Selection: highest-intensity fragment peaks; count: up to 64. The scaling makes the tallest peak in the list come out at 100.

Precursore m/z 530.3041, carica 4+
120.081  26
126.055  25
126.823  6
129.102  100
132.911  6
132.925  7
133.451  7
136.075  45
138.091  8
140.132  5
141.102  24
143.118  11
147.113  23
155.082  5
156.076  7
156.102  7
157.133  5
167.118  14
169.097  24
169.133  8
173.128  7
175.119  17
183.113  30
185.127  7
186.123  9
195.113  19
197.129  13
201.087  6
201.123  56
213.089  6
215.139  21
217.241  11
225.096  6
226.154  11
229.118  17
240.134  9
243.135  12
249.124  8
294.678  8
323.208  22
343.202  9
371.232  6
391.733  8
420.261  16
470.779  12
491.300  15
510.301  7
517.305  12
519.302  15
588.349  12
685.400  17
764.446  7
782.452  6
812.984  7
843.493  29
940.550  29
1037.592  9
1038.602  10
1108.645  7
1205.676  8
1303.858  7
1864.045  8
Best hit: EVAPPPPPKPAPPPTKEQLK, probability 99%
Modifications: none | Elemental formula: C99H160N24O27 | Order not fixed by the main ion series: E1-V2, A3-P5, P7-K9, P14-K16, E17-L19
Marked peaks: 129.102 (y1-H2O) | 147.113 (y1) | 201.123 (a2) | 229.118 (b2) | 323.208 (int(PPK)) | 371.232 (y3-NH3) | 420.261 (int(PPPK)) | 470.779 (y8^2) | 491.300 (int(PPKPA)) | 510.301 (y9-H2O^2) | 517.305 (y4) | 519.302 (y9^2) | 588.349 (int(PPPKPA)) | 764.446 (y14^2) | 812.984 (y15^2) | 843.493 (y7) | 940.550 (y8) | 1037.592 (y9) | 1038.602 (y9 iso1) | 1108.645 (y10) | 1205.676 (y11)

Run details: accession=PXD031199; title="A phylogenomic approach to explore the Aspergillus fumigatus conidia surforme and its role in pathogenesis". Sample conditions: material: conidial surface peptides (trypsin shaving); medium: potato dextrose agar. Proteolysis was carried out with trypsin. Mass spectrometer: Q Exactive HF.